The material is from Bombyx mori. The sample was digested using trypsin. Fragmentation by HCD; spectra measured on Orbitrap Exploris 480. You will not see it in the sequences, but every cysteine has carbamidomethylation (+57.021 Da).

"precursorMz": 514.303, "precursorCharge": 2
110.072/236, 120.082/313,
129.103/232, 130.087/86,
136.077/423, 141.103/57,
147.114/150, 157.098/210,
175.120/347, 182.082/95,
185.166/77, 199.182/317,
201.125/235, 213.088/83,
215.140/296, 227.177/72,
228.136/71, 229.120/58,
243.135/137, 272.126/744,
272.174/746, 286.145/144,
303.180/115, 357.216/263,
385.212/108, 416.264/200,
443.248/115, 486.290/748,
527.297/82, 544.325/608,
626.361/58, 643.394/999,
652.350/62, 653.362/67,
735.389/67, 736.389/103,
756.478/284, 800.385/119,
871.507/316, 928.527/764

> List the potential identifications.
VGDIVQLQR
Estimated confidence: very high, 99%

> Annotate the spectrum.
m/z 129.10: a2
m/z 157.10: b2
m/z 175.12: y1
m/z 201.13: internal DI-CO
m/z 228.14: internal VQ
m/z 229.12: internal DI
m/z 272.13: b3
m/z 303.18: y2
m/z 357.22: a4
m/z 385.21: b4
m/z 416.26: y3
m/z 527.30: y4-NH3
m/z 544.33: y4
m/z 626.36: y5-NH3
m/z 643.39: y5
m/z 756.48: y6
m/z 871.51: y7
m/z 928.53: y8

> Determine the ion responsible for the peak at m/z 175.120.
m/z 175.120 = y1; the last residue (R), charge 1+.

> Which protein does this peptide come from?
Bifunctional glutamate/proline--tRNA ligase (A0A8R2HP68), residues 672 to 680 (not unique: other genes encoding it, 1).

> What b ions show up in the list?
b2, b3 and b4.

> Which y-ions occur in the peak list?
y1, y2, y3, y4, y5, y6, y7 and y8.